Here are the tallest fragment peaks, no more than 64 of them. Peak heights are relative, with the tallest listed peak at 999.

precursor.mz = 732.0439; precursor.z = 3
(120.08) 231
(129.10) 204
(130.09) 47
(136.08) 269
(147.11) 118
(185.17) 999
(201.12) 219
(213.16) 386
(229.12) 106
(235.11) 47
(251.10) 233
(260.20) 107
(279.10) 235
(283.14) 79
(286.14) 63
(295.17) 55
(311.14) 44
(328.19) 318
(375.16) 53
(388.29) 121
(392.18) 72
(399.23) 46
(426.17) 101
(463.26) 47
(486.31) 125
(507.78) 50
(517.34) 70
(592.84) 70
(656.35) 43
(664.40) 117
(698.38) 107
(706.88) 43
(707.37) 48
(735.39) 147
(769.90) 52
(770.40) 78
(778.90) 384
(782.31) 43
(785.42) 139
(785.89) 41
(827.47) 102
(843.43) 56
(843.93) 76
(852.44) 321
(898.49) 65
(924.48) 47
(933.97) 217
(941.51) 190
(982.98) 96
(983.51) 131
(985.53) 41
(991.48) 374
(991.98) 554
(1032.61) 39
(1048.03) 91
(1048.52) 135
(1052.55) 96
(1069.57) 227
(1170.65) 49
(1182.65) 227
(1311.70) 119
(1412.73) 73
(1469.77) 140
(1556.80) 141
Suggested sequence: VLDYFSGTELQNYFEKLK
Confidence: 99%
PTMs: none
Chemical formula: C103H152N22O31
Monoisotopic mass: 2193.0994 Da
Precursor error: +4.8 ppm
Protein match: RNase L inhibitor (MMP0382, Q6M089)
Protein positions: 139-156
Species: Methanococcus maripaludis
Observed mass: 2193.110 Da
Order taken from the database: none
Peak labels:
* 147.11 = y1
* 260.20 = y2
* 388.29 = y3
* 517.34 = y4
* 664.40 = y5
* 827.47 = y6
* 941.51 = y7
* 1069.57 = y8
* 1182.65 = y9
* 1311.70 = y10
* 656.35 = y10^2+
* 706.88 = y11^2+
* 1469.77 = y12
* 735.39 = y12^2+
* 1556.80 = y13
* 778.90 = y13^2+
* 852.44 = y14^2+
* 933.97 = y15^2+
* 991.48 = y16^2+
* 1048.03 = y17^2+
* 213.16 = b2
* 328.19 = b3
* 129.10 = y1-18
* 130.09 = y1-17
* 1052.55 = y8-17
* 769.90 = y13-18^2+
* 770.40 = y13-17^2+
* 843.43 = y14-18^2+
* 843.93 = y14-17^2+
* 185.17 = a2
* 201.12 = LD-28 internal
* 229.12 = LD internal
* 235.11 = FS internal
* 251.10 = DY-28 internal
* 279.10 = DY internal
* 283.14 = YF-28 internal
* 311.14 = YF internal
* 392.18 = LDY internal
* 426.17 = DYF internal
* 120.08 = imm F
* 136.08 = imm Y
* 707.37 = y11^2+ iso1
* 991.98 = y16^2+ iso1

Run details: The study's record names Nitratidesulfovibrio vulgaris str. Hildenborough and Methanococcus maripaludis S2. Enzymatic digestion was performed using trypsin. The mass spectrometer used was Orbitrap Exploris 480, with HCD as the fragmentation method.